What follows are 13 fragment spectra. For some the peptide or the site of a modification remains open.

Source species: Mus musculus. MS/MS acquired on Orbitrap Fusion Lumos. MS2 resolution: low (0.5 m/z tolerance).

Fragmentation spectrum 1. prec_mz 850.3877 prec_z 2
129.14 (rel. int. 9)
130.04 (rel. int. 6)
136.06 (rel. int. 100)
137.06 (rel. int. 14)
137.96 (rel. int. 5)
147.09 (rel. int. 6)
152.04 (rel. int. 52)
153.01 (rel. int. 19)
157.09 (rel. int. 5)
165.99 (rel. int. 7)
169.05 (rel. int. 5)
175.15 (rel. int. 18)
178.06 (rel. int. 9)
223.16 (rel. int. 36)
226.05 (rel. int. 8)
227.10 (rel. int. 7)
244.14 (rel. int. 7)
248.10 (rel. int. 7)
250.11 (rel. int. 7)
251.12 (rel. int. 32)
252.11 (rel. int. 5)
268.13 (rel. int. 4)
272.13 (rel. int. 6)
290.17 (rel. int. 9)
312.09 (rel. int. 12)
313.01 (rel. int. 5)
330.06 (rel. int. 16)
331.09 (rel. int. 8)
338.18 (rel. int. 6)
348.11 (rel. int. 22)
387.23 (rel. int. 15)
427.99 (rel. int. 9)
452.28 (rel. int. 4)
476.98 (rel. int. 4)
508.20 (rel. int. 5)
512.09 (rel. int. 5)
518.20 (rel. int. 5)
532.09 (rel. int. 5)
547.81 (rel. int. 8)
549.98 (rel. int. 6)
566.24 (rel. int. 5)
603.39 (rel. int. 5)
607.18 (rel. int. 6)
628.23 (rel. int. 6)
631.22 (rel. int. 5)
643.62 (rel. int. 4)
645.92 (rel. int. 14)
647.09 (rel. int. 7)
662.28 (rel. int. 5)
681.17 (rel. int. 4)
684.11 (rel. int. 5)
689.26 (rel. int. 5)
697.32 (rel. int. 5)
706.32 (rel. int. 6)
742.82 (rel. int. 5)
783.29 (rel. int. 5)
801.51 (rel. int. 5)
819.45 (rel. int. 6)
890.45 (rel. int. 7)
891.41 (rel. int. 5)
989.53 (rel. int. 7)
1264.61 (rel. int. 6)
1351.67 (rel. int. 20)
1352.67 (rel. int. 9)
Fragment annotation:
mz,ion
136.06,Y immonium
223.16,a2
251.12,b2
1351.67,y13-H3PO4
175.15,y1
387.23,y3
1352.67,y13-H3PO4 iso1
290.17,y2
890.45,y8-H3PO4
989.53,y9-H3PO4
819.45,y7-H3PO4
338.18,b3
1264.61,y12-H3PO4
272.13,y2-H2O
706.32,y6-H3PO4
891.41,y8-H3PO4 iso1
512.09,b5
157.09,y1-H2O
783.29,b8
Top hit: HLSSSTVAISYS[+79.9663]PDR
Assignment confidence: likely
Competing matches: HLSSSTVAIS[+79.9663]YSPDR [unlikely]
Localization is not certain.

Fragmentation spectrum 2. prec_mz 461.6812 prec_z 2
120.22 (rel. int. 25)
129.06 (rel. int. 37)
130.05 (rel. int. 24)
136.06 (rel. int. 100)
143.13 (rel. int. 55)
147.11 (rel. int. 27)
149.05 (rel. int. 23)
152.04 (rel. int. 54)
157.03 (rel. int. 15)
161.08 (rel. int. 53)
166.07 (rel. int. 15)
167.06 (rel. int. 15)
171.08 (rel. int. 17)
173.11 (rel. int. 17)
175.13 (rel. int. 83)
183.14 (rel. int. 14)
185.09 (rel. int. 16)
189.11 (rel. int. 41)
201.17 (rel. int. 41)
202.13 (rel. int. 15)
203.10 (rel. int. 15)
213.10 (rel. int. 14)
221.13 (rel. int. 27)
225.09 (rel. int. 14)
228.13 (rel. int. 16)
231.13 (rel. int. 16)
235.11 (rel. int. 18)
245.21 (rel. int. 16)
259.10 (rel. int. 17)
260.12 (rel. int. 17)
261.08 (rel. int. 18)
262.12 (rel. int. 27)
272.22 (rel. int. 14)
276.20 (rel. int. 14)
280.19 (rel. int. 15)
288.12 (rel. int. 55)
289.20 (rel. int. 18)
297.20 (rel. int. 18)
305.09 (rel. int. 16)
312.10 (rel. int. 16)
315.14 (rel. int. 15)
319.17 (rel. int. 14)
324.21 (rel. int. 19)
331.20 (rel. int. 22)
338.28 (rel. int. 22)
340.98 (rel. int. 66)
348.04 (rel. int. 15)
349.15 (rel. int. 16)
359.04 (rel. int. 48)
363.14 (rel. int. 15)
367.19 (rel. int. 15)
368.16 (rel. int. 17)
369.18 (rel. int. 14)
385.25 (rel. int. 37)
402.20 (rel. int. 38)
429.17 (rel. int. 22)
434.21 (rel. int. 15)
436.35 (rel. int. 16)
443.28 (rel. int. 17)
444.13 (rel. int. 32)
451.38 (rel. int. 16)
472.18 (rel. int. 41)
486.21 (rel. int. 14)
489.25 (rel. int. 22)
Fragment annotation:
mz,ion
175.13,y2-H3PO4
288.12,y3-H3PO4
161.08,a2
189.11,b2
402.20,y4-H3PO4
120.22,F immonium
489.25,y5-H3PO4
171.08,b2-H2O
Top hit: STFSNLSS[+79.9663]
Assignment confidence: possible
Competing matches: STFSNLS[+79.9663]S [unlikely]; STFS[+79.9663]NLSS [unlikely]
Localization is not certain.

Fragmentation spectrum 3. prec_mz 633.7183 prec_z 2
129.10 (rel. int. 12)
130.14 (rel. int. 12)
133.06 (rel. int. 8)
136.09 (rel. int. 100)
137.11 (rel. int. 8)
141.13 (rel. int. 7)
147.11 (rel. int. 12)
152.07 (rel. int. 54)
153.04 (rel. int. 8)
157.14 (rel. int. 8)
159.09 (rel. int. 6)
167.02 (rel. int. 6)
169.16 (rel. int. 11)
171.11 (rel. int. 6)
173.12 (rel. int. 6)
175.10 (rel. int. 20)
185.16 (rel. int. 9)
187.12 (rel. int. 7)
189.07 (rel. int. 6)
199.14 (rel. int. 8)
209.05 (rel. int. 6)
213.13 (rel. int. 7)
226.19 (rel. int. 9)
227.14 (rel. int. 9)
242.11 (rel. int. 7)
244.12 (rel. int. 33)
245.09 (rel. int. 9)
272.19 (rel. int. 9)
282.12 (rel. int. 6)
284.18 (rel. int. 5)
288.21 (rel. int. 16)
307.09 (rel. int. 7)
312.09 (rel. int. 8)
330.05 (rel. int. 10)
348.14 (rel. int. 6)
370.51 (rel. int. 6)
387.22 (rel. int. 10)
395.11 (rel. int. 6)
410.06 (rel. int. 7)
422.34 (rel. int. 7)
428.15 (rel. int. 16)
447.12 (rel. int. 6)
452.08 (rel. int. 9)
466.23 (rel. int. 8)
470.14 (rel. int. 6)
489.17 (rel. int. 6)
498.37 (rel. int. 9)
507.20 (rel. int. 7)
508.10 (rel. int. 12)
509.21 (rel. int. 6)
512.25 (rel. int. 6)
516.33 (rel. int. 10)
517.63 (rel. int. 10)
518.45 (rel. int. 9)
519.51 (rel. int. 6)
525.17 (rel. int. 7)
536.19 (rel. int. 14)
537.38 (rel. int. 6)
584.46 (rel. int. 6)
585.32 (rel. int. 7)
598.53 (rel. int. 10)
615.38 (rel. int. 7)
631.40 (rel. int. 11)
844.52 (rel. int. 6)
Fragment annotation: none made
Top hit: no confident match

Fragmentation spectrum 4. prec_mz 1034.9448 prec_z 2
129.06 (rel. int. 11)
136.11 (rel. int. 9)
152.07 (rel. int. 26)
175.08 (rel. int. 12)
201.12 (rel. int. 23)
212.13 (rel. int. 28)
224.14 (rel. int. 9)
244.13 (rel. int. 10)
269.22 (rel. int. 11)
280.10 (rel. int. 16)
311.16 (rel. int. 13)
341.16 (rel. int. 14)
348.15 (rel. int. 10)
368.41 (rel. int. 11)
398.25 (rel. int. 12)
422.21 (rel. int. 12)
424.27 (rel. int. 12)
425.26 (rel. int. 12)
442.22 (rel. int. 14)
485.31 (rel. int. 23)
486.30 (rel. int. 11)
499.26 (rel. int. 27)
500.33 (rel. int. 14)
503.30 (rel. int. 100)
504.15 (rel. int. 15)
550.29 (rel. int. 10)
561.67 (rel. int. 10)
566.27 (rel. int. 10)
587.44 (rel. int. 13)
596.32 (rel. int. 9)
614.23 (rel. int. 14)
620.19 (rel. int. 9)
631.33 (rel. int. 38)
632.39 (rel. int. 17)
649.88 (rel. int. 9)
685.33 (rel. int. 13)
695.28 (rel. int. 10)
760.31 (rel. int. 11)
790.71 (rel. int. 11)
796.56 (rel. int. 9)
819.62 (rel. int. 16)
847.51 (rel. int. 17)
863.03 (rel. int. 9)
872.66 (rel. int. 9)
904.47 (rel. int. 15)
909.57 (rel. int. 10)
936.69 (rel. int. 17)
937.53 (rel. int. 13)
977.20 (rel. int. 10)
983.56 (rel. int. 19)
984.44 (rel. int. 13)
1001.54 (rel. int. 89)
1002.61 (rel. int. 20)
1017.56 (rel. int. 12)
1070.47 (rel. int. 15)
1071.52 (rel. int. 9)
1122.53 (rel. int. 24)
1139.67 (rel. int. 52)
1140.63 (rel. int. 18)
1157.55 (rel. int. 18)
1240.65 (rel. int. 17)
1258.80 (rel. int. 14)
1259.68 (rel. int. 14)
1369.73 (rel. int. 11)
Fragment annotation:
mz,ion
503.30,y5
1001.54,y10
631.33,y6
201.12,a2
485.31,y5-H2O
1002.61,y10 iso1
983.56,y10-H2O
1157.55,y12-H3PO4
847.51,y8
632.39,y6 iso1
504.15,y5 iso1
1070.47,y11-H3PO4
904.47,y9
442.22,a5
685.33,a7
984.44,y10-H2O iso1
175.08,y1
760.31,y7
566.27,b6-H2O
695.28,b7-H2O
244.13,y2-H2O
1071.52,y11-H3PO4 iso1
Top hit: EVSGPNETSS[+79.9663]PGSEKPSGSR
Assignment confidence: likely
Competing matches: EVSGPNETS[+79.9663]SPGSEKPSGSR [unlikely]; EVS[+79.9663]GPNETSSPGSEKPSGSR [unlikely]
Localization is not certain.

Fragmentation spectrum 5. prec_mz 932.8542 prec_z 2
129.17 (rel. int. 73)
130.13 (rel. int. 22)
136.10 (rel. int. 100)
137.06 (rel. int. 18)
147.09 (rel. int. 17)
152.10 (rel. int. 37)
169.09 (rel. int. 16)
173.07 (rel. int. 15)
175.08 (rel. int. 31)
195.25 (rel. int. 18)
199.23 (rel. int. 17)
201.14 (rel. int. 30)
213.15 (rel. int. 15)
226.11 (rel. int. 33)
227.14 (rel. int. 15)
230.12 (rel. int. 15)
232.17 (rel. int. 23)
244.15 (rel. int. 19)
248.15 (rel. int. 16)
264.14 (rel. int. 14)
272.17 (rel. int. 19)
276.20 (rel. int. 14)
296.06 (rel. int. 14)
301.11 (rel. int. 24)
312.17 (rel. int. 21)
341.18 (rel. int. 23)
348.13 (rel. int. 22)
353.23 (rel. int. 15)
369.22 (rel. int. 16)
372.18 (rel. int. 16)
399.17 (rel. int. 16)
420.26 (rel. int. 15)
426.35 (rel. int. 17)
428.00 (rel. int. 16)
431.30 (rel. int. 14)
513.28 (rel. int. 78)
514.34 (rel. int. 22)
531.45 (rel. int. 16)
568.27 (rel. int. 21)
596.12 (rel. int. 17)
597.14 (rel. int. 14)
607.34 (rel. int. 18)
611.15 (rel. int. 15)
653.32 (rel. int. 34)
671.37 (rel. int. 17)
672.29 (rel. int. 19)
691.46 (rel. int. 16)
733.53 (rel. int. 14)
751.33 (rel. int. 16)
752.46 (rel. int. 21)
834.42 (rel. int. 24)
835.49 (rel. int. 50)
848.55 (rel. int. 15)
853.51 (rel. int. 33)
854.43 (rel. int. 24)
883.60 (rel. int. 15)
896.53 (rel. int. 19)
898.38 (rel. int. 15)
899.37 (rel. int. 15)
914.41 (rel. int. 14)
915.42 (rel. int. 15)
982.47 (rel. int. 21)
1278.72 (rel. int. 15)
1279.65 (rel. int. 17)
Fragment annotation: none made
Top hit: unidentified

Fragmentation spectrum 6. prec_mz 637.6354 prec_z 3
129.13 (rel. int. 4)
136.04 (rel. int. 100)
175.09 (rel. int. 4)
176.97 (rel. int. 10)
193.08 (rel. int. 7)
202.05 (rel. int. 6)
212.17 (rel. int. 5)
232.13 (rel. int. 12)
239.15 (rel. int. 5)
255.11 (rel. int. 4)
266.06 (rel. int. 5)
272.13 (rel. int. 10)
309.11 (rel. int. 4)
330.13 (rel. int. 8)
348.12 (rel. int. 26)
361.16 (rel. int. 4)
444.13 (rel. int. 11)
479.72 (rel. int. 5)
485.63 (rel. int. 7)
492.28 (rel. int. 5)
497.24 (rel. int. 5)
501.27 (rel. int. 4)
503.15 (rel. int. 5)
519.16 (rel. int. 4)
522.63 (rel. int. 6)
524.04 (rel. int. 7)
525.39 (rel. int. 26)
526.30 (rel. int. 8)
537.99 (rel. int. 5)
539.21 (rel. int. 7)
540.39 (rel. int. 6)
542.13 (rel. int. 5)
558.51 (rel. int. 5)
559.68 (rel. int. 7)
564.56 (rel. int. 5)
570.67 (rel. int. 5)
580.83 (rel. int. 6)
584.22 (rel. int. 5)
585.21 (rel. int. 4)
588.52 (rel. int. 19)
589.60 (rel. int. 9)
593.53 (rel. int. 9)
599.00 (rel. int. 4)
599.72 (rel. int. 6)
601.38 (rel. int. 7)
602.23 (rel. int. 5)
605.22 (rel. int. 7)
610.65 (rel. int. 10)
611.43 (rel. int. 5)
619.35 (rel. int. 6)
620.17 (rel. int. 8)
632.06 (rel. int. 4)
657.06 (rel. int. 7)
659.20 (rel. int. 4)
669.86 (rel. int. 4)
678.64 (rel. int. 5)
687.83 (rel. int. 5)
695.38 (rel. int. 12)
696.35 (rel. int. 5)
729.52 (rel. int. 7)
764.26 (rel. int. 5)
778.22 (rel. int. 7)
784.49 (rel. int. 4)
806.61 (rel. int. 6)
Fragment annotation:
mz,ion
348.12,y6^2
525.39,y9^2
695.38,y6
272.13,y2
610.65,y11-H2O^2 or y11-NH3^2
202.05,b2
619.35,y11^2
696.35,y6 iso1
497.24,y4
764.26,b8-H3PO4
175.09,y1
Top hit: SNGPT[+79.9663]HTSPTRPTPQPR
Assignment confidence: possible
Competing matches: SNGPTHTS[+79.9663]PTRPTPQPR [possible]; SNGPTHT[+79.9663]SPTRPTPQPR [unlikely]
Localization is not certain.

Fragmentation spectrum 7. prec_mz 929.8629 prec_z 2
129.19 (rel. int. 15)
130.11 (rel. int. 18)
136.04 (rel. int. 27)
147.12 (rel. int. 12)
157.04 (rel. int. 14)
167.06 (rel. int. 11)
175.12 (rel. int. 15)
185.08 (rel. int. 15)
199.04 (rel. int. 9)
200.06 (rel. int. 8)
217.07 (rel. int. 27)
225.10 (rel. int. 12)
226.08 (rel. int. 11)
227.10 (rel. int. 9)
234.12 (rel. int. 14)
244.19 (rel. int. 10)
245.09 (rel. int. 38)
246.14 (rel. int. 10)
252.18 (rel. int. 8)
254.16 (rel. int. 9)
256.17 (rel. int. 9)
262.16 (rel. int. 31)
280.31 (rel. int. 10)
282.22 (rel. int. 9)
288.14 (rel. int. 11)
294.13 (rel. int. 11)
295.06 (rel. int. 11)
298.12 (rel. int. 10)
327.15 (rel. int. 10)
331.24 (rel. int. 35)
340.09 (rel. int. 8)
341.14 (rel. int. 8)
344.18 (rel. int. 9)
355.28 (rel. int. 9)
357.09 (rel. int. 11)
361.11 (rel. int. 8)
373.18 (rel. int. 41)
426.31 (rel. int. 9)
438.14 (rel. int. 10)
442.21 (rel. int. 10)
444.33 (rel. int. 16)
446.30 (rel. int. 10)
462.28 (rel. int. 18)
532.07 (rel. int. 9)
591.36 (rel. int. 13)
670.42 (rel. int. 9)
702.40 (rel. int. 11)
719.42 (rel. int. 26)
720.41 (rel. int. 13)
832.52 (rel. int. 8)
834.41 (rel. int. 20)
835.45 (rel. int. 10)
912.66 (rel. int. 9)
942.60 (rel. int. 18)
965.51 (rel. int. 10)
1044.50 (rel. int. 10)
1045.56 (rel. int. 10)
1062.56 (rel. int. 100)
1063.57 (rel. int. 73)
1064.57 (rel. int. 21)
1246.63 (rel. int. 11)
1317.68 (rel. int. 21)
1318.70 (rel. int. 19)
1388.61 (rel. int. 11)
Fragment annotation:
mz,ion
1062.56,y9
1063.57,y9 iso1
373.18,b3
245.09,b2
262.16,y2
217.07,a2
719.42,y6
1317.68,y12-H3PO4
834.41,y7
1318.70,y12-H3PO4 iso1
462.28,y4
444.33,y4-H2O or b4
175.12,y1
157.04,y1-H2O
591.36,y5
720.41,y6 iso1
702.40,y6-NH3
1388.61,y13-H3PO4
1246.63,y11-H3PO4
835.45,y7 iso1
1044.50,y9-H2O
965.51,y8
244.19,y2-H2O
344.18,y3-NH3
532.07,y9^2
361.11,y3
Top hit: DEQAAS[+79.9663]DPMDQETVSR
Assignment confidence: confident

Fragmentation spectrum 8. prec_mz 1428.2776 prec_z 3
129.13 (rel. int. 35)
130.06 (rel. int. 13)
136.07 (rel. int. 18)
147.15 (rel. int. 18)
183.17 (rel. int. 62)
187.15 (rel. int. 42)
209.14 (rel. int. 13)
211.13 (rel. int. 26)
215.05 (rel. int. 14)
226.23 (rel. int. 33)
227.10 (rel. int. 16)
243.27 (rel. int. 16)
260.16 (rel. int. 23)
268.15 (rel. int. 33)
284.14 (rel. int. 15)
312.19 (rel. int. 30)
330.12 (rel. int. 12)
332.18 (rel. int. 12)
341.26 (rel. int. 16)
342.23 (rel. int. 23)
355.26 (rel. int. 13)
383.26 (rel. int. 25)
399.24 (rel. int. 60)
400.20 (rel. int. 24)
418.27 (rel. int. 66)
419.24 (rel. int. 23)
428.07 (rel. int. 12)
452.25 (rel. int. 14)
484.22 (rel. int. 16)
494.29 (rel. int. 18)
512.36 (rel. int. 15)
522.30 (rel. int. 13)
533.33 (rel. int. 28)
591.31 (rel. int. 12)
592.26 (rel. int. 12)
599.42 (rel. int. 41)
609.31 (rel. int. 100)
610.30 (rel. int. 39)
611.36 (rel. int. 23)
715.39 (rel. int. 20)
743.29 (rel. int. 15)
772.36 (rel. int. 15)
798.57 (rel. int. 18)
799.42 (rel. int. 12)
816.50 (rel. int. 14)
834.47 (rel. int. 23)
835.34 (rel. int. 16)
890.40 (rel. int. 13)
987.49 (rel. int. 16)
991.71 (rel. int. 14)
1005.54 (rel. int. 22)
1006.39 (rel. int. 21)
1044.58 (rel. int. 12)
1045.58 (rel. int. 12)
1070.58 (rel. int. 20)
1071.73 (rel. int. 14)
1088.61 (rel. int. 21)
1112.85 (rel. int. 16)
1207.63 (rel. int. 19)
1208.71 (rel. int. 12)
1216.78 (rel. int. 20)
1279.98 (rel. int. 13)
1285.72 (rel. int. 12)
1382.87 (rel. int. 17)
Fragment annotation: none made
Top hit: no confident match

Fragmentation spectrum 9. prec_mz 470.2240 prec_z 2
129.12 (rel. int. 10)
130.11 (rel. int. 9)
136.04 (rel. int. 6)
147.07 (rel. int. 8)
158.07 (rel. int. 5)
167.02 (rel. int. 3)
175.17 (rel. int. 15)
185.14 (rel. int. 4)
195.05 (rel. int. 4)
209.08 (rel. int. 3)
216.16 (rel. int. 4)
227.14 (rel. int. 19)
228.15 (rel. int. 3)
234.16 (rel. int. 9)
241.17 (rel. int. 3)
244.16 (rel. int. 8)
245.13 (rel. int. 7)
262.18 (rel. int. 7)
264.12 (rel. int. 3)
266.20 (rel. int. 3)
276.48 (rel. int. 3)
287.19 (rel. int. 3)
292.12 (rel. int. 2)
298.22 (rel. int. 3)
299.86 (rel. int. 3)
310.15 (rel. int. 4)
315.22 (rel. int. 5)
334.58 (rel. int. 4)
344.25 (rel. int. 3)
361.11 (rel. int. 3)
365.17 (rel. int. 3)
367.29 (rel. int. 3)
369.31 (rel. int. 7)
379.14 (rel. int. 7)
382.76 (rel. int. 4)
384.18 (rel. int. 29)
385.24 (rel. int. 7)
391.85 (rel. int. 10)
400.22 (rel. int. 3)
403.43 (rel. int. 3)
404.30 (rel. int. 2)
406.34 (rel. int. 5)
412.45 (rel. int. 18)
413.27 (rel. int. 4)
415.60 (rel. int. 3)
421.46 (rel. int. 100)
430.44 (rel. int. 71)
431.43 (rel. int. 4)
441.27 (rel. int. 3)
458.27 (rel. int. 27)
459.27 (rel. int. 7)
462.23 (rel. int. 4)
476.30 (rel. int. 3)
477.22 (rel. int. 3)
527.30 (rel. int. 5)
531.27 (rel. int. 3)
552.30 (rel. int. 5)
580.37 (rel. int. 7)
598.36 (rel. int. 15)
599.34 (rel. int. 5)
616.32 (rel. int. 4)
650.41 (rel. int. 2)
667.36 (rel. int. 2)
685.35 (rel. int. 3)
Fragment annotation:
mz,ion
421.46,precursor-H3PO4^2
384.18,b4-H3PO4
458.27,y4
227.14,b2-NH3
175.17,y1
598.36,y6-H3PO4
244.16,b2
459.27,y4 iso1
580.37,b6-H3PO4
262.18,y2
385.24,b4-H3PO4 iso1
599.34,y6-H3PO4 iso1
527.30,y5-H3PO4
315.22,b3
216.16,a2
298.22,b3-NH3
361.11,y3
287.19,a3
441.27,y4-NH3
344.25,y3-NH3
667.36,b7-H3PO4
Top hit: SRAS[+79.9663]PVSR
Assignment confidence: probable

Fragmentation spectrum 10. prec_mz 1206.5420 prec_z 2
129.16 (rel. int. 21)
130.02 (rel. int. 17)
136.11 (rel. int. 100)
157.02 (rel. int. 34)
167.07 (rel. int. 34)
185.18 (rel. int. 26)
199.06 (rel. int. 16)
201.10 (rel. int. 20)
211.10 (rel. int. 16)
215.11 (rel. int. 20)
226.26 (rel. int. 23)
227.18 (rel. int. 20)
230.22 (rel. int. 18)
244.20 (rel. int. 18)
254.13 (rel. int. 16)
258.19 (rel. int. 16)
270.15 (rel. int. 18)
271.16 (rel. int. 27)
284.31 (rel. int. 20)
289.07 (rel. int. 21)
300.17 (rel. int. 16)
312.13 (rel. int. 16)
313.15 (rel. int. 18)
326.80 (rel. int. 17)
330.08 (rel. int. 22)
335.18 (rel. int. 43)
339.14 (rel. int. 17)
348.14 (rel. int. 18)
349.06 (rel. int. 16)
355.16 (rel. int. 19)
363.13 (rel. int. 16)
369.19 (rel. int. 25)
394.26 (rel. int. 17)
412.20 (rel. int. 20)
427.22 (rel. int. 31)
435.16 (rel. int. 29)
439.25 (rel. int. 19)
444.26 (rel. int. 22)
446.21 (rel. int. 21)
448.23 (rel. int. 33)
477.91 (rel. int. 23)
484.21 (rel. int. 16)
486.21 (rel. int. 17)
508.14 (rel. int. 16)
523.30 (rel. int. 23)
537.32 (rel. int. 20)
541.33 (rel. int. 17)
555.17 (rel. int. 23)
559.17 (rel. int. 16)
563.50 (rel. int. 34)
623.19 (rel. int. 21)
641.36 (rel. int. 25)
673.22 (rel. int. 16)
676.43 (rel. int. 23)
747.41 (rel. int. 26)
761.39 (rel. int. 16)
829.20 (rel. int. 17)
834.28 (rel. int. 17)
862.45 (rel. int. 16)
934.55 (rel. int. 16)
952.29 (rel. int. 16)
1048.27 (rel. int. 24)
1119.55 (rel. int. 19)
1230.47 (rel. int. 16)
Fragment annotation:
mz,ion
335.18,y3
563.50,y5
448.23,y4
271.16,b3-H2O
747.41,y7
641.36,b7-H3PO4
676.43,y6
555.17,b5
129.16,y1-H2O
289.07,b3
1119.55,y11
862.45,y8
Top hit: SNSVS[+79.9663]PSPSLEQADADALDISTK
Assignment confidence: possible
Competing matches: SNSVSPS[+79.9663]PSLEQADADALDISTK [unlikely]; SNS[+79.9663]VSPSPSLEQADADALDISTK [unlikely]; S[+79.9663]NSVSPSPSLEQADADALDISTK [unlikely]
Localization is not certain.

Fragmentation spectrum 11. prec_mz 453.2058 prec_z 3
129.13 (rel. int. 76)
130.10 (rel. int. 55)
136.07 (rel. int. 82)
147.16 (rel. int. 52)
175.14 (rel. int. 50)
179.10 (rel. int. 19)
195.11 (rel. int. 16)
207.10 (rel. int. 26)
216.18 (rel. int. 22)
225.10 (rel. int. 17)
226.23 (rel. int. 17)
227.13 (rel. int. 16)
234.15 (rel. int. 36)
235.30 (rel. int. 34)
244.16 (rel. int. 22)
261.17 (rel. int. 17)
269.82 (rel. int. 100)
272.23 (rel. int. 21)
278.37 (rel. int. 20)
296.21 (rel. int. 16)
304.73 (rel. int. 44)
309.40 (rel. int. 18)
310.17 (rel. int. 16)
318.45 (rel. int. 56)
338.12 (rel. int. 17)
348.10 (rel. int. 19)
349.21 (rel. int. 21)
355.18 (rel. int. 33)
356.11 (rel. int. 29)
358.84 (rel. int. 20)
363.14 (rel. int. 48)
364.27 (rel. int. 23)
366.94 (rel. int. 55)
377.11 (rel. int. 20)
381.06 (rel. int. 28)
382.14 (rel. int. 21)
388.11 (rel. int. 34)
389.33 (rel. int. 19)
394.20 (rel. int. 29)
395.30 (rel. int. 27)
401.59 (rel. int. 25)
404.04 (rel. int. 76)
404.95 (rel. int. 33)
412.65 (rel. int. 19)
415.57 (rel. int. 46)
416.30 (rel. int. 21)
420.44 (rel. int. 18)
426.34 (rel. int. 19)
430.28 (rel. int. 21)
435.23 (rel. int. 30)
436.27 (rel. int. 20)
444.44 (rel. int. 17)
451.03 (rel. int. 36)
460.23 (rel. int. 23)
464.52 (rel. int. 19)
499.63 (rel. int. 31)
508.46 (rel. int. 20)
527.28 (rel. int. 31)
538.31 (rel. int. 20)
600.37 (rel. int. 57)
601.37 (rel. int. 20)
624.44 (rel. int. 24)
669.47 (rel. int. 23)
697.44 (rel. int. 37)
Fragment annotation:
mz,ion
129.13,y1-H2O
147.16,y1
234.15,y2
527.28,y5
624.44,y6
244.16,b2
216.18,a2 or y2-H2O
416.30,b6^2
430.28,y4
Top hit: SRS[+79.9663]RS[+79.9663]PPPVSK
Assignment confidence: probable
Competing matches: S[+79.9663]RSRS[+79.9663]PPPVSK [unlikely]
Localization is not certain.

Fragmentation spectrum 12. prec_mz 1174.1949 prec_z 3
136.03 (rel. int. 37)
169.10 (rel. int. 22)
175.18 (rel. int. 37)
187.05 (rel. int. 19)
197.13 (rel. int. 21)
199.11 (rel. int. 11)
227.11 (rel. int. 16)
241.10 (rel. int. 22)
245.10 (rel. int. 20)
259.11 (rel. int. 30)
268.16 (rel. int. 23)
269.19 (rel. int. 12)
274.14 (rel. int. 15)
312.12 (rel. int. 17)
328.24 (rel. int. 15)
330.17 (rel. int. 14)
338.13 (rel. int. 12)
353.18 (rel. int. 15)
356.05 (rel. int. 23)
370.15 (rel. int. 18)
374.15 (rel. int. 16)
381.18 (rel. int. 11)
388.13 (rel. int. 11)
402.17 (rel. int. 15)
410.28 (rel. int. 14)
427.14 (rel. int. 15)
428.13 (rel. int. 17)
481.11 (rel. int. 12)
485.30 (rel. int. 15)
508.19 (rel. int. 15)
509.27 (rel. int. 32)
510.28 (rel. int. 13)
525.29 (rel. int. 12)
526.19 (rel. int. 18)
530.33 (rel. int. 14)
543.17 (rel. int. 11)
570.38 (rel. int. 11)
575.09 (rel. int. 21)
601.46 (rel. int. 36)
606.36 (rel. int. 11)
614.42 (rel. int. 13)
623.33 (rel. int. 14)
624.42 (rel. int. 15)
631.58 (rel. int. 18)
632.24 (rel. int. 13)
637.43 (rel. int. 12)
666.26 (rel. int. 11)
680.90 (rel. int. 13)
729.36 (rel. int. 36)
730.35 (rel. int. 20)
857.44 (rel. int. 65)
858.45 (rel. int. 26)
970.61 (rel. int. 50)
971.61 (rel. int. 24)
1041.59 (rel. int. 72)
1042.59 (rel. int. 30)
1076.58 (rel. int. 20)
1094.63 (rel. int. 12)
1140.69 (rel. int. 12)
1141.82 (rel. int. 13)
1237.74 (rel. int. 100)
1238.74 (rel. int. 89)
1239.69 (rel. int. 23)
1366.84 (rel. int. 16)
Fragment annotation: none made
Top hit: no peptide assigned

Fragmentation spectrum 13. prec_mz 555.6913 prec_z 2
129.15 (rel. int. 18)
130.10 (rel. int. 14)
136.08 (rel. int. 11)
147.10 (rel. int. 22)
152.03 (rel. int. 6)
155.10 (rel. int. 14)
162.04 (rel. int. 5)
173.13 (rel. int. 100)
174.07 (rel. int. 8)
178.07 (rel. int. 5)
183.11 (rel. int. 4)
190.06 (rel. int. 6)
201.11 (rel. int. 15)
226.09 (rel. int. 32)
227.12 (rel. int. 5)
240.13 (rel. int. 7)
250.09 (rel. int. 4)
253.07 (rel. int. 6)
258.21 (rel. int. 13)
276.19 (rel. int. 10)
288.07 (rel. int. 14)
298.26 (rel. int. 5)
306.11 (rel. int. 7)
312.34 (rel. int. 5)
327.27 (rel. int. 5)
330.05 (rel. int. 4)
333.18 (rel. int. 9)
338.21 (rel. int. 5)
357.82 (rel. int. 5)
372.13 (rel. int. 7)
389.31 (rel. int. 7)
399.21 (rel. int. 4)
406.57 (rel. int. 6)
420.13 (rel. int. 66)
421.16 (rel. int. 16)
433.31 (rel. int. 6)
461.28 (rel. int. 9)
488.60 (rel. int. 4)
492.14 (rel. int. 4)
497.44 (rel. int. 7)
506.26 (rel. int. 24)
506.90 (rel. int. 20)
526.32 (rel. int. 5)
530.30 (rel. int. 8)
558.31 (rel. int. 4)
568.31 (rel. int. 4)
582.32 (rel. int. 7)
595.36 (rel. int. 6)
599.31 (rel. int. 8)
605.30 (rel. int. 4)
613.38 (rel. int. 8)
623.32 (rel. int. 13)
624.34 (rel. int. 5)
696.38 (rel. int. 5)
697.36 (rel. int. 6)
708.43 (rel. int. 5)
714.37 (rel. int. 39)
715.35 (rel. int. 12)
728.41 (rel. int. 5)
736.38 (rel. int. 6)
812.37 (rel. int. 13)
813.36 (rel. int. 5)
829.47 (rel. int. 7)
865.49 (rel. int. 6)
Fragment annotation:
mz,ion
173.13,a2
147.10,y1
506.90,precursor-H3PO4^2
129.15,y1-H2O
201.11,b2
288.07,a3
258.21,y2-H2O
812.37,y8-H3PO4
276.19,y2
461.28,y5
333.18,y3
530.30,y6-H3PO4
697.36,y7-H3PO4
813.36,y8-H3PO4 iso1
298.26,b3-H2O
183.11,b2-H2O
Top hit: SLDS[+79.9663]S[+79.9663]GAGEK
Assignment confidence: probable
Competing matches: S[+79.9663]LDSS[+79.9663]GAGEK [unlikely]
Localization is not certain.